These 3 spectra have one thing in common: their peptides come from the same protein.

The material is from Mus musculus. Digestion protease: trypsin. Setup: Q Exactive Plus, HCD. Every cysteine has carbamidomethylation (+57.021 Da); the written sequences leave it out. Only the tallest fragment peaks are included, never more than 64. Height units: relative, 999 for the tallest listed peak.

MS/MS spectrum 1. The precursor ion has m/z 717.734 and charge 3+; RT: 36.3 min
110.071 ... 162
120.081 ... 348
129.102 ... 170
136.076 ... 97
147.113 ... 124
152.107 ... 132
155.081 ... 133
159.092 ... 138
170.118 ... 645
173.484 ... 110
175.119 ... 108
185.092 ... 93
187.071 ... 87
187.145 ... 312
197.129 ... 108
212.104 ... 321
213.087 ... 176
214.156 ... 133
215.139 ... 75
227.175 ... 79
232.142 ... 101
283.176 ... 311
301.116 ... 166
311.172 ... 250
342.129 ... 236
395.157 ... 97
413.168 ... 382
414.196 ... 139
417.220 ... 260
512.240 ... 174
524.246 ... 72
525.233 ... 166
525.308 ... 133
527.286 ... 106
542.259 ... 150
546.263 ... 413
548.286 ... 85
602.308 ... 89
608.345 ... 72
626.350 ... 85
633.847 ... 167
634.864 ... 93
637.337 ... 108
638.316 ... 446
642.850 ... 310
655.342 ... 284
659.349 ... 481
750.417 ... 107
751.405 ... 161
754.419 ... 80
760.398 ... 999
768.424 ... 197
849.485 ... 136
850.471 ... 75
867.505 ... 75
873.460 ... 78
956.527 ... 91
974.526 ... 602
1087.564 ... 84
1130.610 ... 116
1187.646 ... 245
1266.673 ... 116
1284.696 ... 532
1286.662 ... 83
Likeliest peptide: QIGENLIVPGGVK[hydroxyisobutyryl]TIEANGR
Probability correct: 0.90
Explained peaks: 760.398 y7, 974.526 y8, 1284.696 y12, 659.349 y6, 638.316 b6-NH3, 546.263 y5, 212.104 internal-PGG, 187.145 internal-TI-CO, 642.850 y12 2+, 655.342 b6, 417.220 y4, 311.172 internal-VPGG, 1187.646 y11, 768.424 b7, 633.847 y12-H2O 2+, 301.116 internal-GEN, 525.233 b5-NH3, 751.405 b7-NH3, 542.259 b5, 414.196 internal-IGEN, 849.485 b8-H2O, 155.081 internal-PG, 525.308 internal-PGGVK[hydroxyisobutyryl], 214.156 a2, 1266.673 y12-H2O, 1130.610 y10, 197.129 internal-VP, 175.119 y1, 637.337 b6-H2O, 750.417 b7-H2O, 232.142 y2, 956.527 y8-H2O, 187.071 internal-GE, 626.350 internal-PGGVK[hydroxyisobutyryl]T, 227.175 internal-LI, 867.505 b8, 850.471 b8-NH3, 215.139 internal-TI, 524.246 b5-H2O

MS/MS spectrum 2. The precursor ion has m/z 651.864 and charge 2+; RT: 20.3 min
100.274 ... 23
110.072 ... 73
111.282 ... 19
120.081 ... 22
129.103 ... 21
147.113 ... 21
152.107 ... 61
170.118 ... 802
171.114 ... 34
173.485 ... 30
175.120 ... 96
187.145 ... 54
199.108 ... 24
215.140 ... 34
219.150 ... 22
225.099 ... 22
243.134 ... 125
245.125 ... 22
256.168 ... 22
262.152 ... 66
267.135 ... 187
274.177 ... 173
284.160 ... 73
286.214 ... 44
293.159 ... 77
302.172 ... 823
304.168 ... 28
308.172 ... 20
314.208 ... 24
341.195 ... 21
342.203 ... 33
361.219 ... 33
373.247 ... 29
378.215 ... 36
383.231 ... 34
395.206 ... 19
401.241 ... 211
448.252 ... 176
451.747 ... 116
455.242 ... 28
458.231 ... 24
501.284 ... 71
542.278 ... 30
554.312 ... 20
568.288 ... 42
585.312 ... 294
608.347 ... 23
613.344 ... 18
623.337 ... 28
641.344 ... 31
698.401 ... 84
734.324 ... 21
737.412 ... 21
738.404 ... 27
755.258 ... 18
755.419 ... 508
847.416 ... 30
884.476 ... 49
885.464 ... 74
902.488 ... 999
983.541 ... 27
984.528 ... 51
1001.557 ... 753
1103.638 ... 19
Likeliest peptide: SK[hydroxyisobutyryl]VFGLHSVSR
Probability correct: 0.90
Explained peaks: 902.488 y8, 302.172 b2, 1001.557 y9, 755.419 y7, 585.312 y5, 401.241 b3, 448.252 y4, 274.177 a2, 451.747 y8 2+, 175.120 y1, 698.401 y6, 293.159 y5 2+, 885.464 y8-NH3, 284.160 b2-H2O, 110.072 imm(H), 501.284 y9 2+, 262.152 y2, 984.528 y9-NH3, 884.476 y8-H2O, 286.214 internal-K[hydroxyisobutyryl]V-CO, 568.288 y5-NH3, 378.215 y7 2+, 383.231 b3-H2O, 171.114 internal-GL, 361.219 y3, 373.247 a3, 304.168 internal-VFG, 455.242 internal-FGLH, 983.541 y9-H2O, 314.208 internal-K[hydroxyisobutyryl]V, 608.347 y10 2+, 225.099 internal-HS, 245.125 y2-NH3, 120.081 imm(F), 737.412 y7-H2O, 308.172 internal-GLH, 395.206 internal-GLHS

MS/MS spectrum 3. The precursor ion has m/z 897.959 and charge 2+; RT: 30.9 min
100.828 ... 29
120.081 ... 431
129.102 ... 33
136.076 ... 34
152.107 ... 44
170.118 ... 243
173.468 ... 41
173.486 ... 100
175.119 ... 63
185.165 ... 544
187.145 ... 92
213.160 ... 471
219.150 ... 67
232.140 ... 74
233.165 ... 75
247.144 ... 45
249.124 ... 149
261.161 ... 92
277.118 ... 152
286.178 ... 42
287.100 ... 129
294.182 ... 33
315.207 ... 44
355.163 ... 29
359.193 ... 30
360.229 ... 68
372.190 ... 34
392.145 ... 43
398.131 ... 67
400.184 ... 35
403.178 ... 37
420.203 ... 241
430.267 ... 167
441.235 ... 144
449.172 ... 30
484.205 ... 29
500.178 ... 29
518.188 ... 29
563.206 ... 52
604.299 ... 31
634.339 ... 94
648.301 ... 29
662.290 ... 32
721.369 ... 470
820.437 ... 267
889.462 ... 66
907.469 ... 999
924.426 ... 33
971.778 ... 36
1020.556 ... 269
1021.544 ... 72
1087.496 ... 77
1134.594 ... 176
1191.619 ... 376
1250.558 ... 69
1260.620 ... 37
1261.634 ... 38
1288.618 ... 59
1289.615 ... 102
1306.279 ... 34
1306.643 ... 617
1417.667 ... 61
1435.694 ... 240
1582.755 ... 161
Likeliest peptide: IVFEDGNISVSK[hydroxyisobutyryl]GMGR
Probability correct: 0.90
Explained peaks: 907.469 y8, 1306.643 y12, 185.165 a2, 213.160 b2, 721.369 y6, 120.081 imm(F), 1191.619 y11, 1020.556 y9, 820.437 y7, 420.203 y4, 1435.694 y13, 1134.594 y10, 1582.755 y14, 277.118 internal-FE, 249.124 internal-FE-CO, 287.100 internal-DGN, 1289.615 y12-NH3, 634.339 y5, 232.140 y2, 360.229 b3, 219.150 internal-VF-CO, 889.462 y8-H2O, 175.119 y1, 1417.667 y13-H2O, 247.144 internal-VF, 392.145 internal-FED, 403.178 y4-NH3, 400.184 internal-DGNI, 372.190 internal-GNIS, 604.299 b5, 359.193 internal-SK[hydroxyisobutyryl]G

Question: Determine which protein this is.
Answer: Dihydropyrimidinase-related protein 1 (Crmp1, P97427).

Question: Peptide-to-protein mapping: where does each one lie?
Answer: QIGENLIVPGGVKTIEANGR (44-63), IVFEDGNISVSKGMGR (452-467), SKVFGLHSVSR (486-496).

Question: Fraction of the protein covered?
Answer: A total of 47 of 572 residues (8%).